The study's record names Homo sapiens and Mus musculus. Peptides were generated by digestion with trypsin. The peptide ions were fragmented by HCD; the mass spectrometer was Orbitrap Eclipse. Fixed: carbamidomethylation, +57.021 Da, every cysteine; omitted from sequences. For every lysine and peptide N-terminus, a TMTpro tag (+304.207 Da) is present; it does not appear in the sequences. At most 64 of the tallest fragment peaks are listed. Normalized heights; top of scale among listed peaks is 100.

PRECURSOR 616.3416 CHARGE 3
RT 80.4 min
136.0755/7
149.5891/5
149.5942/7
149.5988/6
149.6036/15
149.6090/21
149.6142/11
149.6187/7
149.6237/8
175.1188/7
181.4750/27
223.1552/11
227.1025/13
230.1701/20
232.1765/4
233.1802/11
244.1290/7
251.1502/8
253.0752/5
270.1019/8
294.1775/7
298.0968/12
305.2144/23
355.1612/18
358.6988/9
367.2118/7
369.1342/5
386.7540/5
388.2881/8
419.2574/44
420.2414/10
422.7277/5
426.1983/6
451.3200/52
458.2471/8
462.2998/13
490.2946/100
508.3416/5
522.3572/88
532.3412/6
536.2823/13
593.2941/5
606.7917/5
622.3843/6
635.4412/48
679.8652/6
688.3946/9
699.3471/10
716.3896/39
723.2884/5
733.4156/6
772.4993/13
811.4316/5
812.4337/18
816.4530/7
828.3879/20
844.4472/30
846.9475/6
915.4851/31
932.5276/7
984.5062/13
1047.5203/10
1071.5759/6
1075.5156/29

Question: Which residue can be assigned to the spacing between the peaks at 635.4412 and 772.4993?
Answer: Gap of 137.0581 observed, consistent with residue mass 137.0589 for histidine (H).

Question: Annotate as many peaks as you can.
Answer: 490.2946 b2+, 522.3572 y2+, 451.3200 y1+, 635.4412 y3+, 419.2574 b1+, 716.3896 b4+, 915.4851 b6+, 844.4472 b5+, 1075.5156 b7+, 305.2144 intact tag, 355.1612 PEQ internal, 772.4993 y4+, 227.1025 PE internal, 462.2998 a2+, 298.0968 CH internal, 223.1552 HL-CO internal, 1047.5203 a7+, 688.3946 a4+, 251.1502 HL internal, 270.1019 CH-CO internal, 816.4530 a5+, 932.5276 y5+, 426.1983 APEQ internal, 386.7540 y4++, 369.1342 ACH internal, 606.7917 b8++, 723.2884 PEQACH internal

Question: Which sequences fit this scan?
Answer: NAPEQACHLAK (0.99)